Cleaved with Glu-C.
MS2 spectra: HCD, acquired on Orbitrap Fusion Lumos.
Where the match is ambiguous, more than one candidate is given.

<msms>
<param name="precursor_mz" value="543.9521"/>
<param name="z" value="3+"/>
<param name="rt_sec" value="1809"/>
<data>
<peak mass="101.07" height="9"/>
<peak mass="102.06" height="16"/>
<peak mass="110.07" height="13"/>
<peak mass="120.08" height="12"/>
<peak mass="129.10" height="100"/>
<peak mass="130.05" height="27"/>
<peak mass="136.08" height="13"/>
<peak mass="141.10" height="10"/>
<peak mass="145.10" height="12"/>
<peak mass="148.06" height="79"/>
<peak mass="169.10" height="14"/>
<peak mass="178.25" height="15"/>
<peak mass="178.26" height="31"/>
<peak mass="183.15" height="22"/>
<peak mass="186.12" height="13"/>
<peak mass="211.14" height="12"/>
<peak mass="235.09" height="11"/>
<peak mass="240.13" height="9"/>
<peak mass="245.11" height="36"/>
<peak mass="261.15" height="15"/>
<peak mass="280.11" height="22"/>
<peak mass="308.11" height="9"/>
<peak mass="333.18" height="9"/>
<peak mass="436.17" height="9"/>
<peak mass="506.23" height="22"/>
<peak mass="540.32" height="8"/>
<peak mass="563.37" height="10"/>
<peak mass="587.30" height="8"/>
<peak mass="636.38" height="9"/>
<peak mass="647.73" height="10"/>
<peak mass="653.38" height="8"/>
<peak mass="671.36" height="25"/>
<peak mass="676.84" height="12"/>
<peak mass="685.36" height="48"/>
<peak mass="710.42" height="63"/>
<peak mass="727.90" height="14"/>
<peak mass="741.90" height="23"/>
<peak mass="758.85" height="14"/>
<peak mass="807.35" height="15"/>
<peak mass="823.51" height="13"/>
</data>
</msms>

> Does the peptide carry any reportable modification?
Yes. To report: carbamidomethylation on C1.

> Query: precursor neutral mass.
1628.834 Da. Working: subtract the proton mass 1.00728 from the m/z, then multiply by 3.

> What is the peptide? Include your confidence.
C[+57.0215]FQNKELPRPVLE
P(correct): 0.99

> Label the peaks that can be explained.
148.06 = y1, 261.15 = y2, 710.42 = y6, 823.51 = y7, 308.11 = b2, 436.17 = b3, 807.35 = b6, 587.30 = b9²⁺, 685.36 = b11²⁺, 741.90 = b12²⁺, 130.05 = y1-H2O, 676.84 = b11-NH3²⁺, 280.11 = a2, 183.15 = internal LP-CO, 211.14 = internal LP, 563.37 = internal PRPVL, 101.07 = immonium Q, 102.06 = immonium E, 120.08 = immonium F

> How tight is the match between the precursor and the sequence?
The calculated m/z is 543.9521, so the error is 0.0 ppm.

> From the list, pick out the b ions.
b2, b3, b6, b9, b11 and b12.

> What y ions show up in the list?
y1, y2, y6 and y7.

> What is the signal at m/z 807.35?
What appears at m/z 807.35 is b6, namely the first 6 residues (CFQNKE), charge 1+.